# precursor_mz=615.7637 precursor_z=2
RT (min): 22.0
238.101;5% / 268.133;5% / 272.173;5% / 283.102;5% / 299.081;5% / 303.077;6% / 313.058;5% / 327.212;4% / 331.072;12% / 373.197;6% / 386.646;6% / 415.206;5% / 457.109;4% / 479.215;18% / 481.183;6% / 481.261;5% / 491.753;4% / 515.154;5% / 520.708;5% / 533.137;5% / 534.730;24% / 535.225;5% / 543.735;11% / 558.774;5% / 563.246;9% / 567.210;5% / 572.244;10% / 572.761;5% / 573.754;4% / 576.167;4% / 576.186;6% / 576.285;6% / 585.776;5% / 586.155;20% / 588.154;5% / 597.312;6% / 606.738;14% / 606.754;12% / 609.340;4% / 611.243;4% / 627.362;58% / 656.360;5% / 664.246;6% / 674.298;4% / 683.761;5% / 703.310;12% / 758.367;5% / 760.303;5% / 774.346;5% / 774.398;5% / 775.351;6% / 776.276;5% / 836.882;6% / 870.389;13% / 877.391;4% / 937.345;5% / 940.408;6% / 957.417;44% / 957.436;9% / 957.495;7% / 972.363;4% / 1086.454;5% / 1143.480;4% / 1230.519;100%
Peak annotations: 627.362 -> y5, 870.389 -> y6, 957.417 -> y7, 479.215 -> y7++, 1086.454 -> y8, 543.735 -> y8++, 1143.480 -> y9, 572.244 -> y9++, 937.345 -> b8, 940.408 -> y7-NH3, 534.730 -> y8-H2O++, 535.225 -> y8-NH3++, 563.246 -> y9-H2O++, 586.155 -> b5-H2O, 606.754 -> precursor-H2O++, 1230.519 -> precursor
Ranking:
* SGESY(ph)PVHFK (near certain)
Modifications: phosphorylation on Y5
Chemical formula: C53H76N13O19P
Mass error: +0.8 ppm
Bond coverage: 6 of 9
Protein: Zinc finger protein 644 (ZNF644, Q9H582)
Species: Homo sapiens
Neutral mass: 1229.513 Da
Order taken from the database: P6-H8, F9-K10

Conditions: Derived from Homo sapiens. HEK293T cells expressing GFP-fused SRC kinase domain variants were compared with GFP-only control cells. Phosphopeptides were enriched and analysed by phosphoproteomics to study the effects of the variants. Sample conditions: strain: HEK293T; material: cell lysate; extract: TiO2 phosphopeptide enrichment. Digestion of the proteins employed trypsin.